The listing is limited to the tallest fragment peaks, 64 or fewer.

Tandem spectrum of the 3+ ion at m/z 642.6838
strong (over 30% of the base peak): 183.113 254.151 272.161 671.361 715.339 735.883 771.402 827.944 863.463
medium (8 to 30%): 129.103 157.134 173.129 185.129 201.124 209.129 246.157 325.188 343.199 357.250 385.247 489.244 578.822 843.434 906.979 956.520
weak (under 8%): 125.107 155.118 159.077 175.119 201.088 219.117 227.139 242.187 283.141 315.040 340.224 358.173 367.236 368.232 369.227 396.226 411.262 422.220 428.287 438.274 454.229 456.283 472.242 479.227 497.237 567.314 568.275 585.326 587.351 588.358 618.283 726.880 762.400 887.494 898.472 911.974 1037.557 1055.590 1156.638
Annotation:
| m/z | ion |
|---|---|
| 175.119 | y1 +R |
| 246.157 | y2 +A |
| 489.244 | y5 +GGE |
| 618.283 | y6 +E |
| 715.339 | y7 +P |
| 358.173 | y7^2 |
| 843.434 | y8 +K |
| 422.220 | y8^2 |
| 956.520 | y9 +L |
| 1055.590 | y10 +V |
| 1156.638 | y11 +T |
| 578.822 | y11^2 |
| 671.361 | y13^2 +GQ |
| 735.883 | y14^2 +E |
| 771.402 | y15^2 +A |
| 827.944 | y16^2 +L |
| 863.463 | y17^2 +A |
| 906.979 | y18^2 +S |
| 201.124 | b2 +LS |
| 272.161 | b3 +A |
| 385.247 | b4 +L |
| 456.283 | b5 +A |
| 585.326 | b6 +E |
| 726.880 | y14-H2O^2 |
| 762.400 | y15-H2O^2 |
| 898.472 | y18-NH3^2 |
| 183.113 | b2-H2O |
| 254.151 | b3-H2O |
| 367.236 | b4-H2O |
| 438.274 | b5-H2O |
| 567.314 | b6-H2O |
| 173.129 | a2 |
| 357.250 | a4 |
| 428.287 | a5 |
| 157.134 | internal AL-CO |
| 159.077 | internal SA |
| 185.129 | internal AL |
| 201.088 | internal AE |
| 242.187 | internal LK |
| 343.199 | internal SALA |
Sequence: LSALAEGQTVLKPEGGEAR
Certainty: 99%
Modified residues: none; Calculated mass: 1925.0218 Da; Mass error: +4.0 ppm; Bonds covered: 15 of 18; Taxon: Homo sapiens; Residues the ladder does not order: G7-Q8, G15-E17

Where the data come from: Organism: Homo sapiens. Fragmentation: HCD.